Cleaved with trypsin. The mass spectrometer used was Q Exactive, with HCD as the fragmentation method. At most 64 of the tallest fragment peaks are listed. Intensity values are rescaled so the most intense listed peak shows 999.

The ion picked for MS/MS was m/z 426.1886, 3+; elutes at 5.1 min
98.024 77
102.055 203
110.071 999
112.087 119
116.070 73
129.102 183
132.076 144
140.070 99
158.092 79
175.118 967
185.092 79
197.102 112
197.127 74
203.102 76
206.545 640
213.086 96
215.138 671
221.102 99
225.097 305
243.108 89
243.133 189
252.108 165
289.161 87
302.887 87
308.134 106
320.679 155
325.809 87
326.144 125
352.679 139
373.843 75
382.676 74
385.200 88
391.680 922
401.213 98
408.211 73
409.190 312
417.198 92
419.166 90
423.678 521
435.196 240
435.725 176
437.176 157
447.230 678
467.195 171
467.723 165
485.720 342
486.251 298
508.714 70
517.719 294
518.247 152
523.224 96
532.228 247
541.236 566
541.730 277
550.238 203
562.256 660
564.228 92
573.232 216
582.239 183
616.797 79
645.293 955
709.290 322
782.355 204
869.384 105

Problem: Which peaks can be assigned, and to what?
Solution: y1+ = 175.118; y2+ = 289.161; y4+ = 447.230; y5+ = 562.256; y6+ = 709.290; y7++ = 423.678; y8++ = 467.195; y9++ = 517.719; y10++ = 582.239; b2+ = 243.133; y1-NH3+ = 158.092; y6-CH4SO+ = 645.293; y7-CH4SO+ = 782.355; y7-CH4SO++ = 391.680; y8-CH4SO+ = 869.384; y8-CH4SO++ = 435.196; y9-CH4SO++ = 485.720; y9-H2O++ = 508.714; y10-CH4SO++ = 550.238; y10-H2O++ = 573.232; a2+ = 215.138; internal TSH-H2O = 308.134; internal TSH = 326.144; E immonium = 102.055; H immonium = 110.071; R-NH3 immonium = 112.087

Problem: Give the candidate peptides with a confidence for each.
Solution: IETSHM[Oxidation]DGTNR (confidence 99%)

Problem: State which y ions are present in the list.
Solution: y1, y2, y4, y5, y6, y7, y8, y9 and y10.

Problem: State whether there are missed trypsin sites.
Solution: None.

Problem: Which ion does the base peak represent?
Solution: The peak at m/z 110.071 is H immonium: the immonium ion of histidine.

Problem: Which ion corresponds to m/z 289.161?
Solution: m/z 289.161 is assigned as y2+, that is, the last 2 residues (NR), charge 1+.